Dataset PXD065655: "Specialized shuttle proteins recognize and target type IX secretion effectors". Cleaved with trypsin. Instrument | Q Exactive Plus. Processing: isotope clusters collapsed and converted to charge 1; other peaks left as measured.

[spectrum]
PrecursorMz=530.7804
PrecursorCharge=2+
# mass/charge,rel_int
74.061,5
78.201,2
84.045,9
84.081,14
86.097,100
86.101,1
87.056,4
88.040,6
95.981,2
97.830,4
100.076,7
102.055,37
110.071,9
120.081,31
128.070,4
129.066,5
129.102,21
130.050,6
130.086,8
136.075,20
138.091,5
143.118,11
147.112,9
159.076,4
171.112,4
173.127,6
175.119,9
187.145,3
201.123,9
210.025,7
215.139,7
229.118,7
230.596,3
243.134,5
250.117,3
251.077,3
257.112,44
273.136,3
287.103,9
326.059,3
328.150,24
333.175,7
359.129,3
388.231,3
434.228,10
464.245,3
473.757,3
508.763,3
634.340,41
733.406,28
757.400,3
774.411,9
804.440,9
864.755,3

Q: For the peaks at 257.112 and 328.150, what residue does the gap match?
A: Observed difference: 71.038. Matching residue: alanine (A). Residue mass: 71.037.

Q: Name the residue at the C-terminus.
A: K = lysine.

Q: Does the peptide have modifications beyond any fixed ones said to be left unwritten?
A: Yes. Reportable: formylation on the N-terminus.

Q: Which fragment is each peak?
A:
  86.097 immonium L/I
  257.112 b2+
  634.340 y6+
  102.055 immonium E
  733.406 y7+
  328.150 b3+
  129.102 y1-H2O+
  84.081 immonium K-NH3
  143.118 int AV-CO
  434.228 y4+
  147.112 y1+
  84.045 immonium E-H2O
  804.440 y8+
  201.123 int SL
  130.086 y1-NH3+
  333.175 y3+
  215.139 int LT
  100.076 a1+
  229.118 a2+
  173.127 int SL-CO
  74.061 immonium T
  128.070 b1+
  171.112 int AV
  159.076 int TG
  187.145 int LT-CO

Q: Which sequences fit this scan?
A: [+27.9949]-VEAVSLTGEK (high, 85%)

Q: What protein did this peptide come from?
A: DUF4861 domain-containing protein (Fjoh_3122, A5FF84), residues 178 to 187.